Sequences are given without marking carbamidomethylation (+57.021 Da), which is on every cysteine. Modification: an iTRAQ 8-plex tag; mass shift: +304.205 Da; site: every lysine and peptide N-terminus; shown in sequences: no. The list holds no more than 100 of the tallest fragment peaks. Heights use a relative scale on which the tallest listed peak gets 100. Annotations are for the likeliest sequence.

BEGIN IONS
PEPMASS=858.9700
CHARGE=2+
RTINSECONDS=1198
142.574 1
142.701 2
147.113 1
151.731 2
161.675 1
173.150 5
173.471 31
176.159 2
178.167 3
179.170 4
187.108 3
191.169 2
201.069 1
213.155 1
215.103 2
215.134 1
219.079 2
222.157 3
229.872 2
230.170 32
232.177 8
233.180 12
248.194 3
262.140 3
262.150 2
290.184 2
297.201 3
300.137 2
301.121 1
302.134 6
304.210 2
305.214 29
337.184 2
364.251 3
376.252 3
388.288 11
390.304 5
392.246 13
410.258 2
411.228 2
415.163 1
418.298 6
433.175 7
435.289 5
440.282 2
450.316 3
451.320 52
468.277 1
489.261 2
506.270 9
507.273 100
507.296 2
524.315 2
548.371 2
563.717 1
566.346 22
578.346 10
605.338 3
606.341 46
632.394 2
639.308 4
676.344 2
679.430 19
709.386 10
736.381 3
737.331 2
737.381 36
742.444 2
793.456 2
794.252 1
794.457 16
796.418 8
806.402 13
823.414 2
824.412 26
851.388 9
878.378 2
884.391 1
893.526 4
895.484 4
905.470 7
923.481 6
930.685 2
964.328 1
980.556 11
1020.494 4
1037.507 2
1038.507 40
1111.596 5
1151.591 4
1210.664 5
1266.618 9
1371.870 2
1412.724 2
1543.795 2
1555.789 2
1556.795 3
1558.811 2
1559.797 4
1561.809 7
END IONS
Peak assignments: 187.11: internal SV; 201.07: internal MS-H2O; 215.10: internal DV; 219.08: internal MS; 302.13: internal SVD; 305.21: whole tag; 364.25: a1; 392.25: b1; 433.18: internal DVMS; 451.32: y1; 489.26: b2-H2O; 507.27: b2; 566.35: y2; 578.35: a3; 606.34: b3; 679.43: y3; 709.39: a4; 737.38: b4; 794.46: y4; 796.42: a5; 806.40: b5-H2O; 824.41: b5; 893.53: y5; 895.48: a6; 905.47: b6-H2O; 923.48: b6; 980.56: y6; 1020.49: b7-H2O; 1038.51: b7; 1111.60: y7; 1151.59: b8; 1210.66: y8; 1266.62: b9
Putative peptide: SDVMSVDIDK
Conf.: confident
Modified residues: only the fixed ones; Monoisotopic mass: 1715.9225 Da; Share of listed intensity explained: 67%; From protein: Small ribosomal subunit protein RACK1 (ASC1, P38011); Species: Saccharomyces cerevisiae

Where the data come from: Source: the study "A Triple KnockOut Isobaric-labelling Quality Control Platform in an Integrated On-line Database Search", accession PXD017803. The material is from Saccharomyces cerevisiae. Cleaved with trypsin. Fragment ions were generated by HCD.